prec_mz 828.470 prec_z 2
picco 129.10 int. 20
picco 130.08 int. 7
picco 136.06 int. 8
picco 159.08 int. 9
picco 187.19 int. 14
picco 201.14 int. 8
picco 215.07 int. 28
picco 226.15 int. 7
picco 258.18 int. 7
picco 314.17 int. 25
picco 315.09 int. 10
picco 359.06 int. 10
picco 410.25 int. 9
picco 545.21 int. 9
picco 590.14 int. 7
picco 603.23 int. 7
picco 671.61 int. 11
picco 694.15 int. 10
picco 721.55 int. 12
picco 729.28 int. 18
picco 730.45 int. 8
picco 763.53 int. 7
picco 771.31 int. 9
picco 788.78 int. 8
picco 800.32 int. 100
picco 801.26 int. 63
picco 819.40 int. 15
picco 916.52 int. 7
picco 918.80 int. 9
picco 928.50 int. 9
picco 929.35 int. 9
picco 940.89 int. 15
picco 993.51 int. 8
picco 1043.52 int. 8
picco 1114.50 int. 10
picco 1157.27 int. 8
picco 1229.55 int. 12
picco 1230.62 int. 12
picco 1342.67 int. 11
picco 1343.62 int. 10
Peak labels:
  590.14 y5
  800.32 y7
  928.50 y8
  1043.52 y9
  1114.50 y10
  1229.55 y11
  1342.67 y12
  721.55 y13²⁺
  215.07 b2
  314.17 b3
  410.25 b4-NH3
  187.19 a2
  819.40 precursor-H2O²⁺
  801.26 y7 iso1
  1230.62 y11 iso1
  1343.62 y12 iso1
Possible peptides:
- TLVIDADKPISSQLR (prob. 99%)
Modifications: none
Formula: C72H126N20O24
Matched intensity: 60%
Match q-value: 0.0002
Order not shown by the fragments: T1-L2, P9-I10, S11-R15

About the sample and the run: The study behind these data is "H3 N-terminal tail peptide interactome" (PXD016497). The sample was sourced from Xenopus laevis. Sample conditions: material: egg extract; extract: biotinylated H3.3 N-terminal tail peptide pull-down, streptavidin beads. Proteins were cut into peptides with trypsin. Tandem mass spectra were obtained on Orbitrap Fusion by means of HCD fragmentation. MS2 resolution: low (0.5 m/z tolerance).